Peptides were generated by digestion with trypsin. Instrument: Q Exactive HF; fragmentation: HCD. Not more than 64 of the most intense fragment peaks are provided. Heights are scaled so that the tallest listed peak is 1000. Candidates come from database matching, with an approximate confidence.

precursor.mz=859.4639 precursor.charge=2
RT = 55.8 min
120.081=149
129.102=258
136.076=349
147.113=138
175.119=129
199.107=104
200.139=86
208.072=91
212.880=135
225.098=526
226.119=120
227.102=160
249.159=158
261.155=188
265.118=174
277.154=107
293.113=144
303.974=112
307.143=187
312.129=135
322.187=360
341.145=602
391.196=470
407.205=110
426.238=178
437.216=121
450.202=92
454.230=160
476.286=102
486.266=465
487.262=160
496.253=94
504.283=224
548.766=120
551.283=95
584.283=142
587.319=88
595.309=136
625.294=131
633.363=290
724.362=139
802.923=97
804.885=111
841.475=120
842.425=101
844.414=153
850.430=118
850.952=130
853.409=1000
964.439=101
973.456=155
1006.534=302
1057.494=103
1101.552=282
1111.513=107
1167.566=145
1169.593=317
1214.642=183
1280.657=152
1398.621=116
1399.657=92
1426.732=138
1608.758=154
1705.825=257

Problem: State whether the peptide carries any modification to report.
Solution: Modifications to report: none.

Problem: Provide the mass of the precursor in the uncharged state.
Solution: Subtract 1.00728 from the m/z and multiply the result by 2: 1716.913 Da.

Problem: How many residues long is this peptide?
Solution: Its length is 14 residues.

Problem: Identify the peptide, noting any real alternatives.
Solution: IYNLLKEEQTPQNK 99%

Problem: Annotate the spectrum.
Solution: 129.102 (y1-H2O) | 136.076 (imm(Y)) | 147.113 (y1) | 249.159 (a2) | 261.155 (y2) | 277.154 (b2) | 391.196 (b3) | 476.286 (a4) | 486.266 (y4) | 487.262 (b4-NH3) | 504.283 (b4) | 551.283 (y9 2+) | 587.319 (y5) | 802.923 (y13 2+) | 844.414 (y7) | 850.952 (parent-NH3 2+) | 973.456 (y8) | 1101.552 (y9) | 1214.642 (y10)

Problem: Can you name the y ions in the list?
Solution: y1, y2, y4, y5, y7, y8, y9, y10 and y13.

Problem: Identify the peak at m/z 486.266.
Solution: m/z 486.266, ion y4, the last 4 residues (PQNK), charge 1+.

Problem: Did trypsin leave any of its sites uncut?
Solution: n = 1; after K6.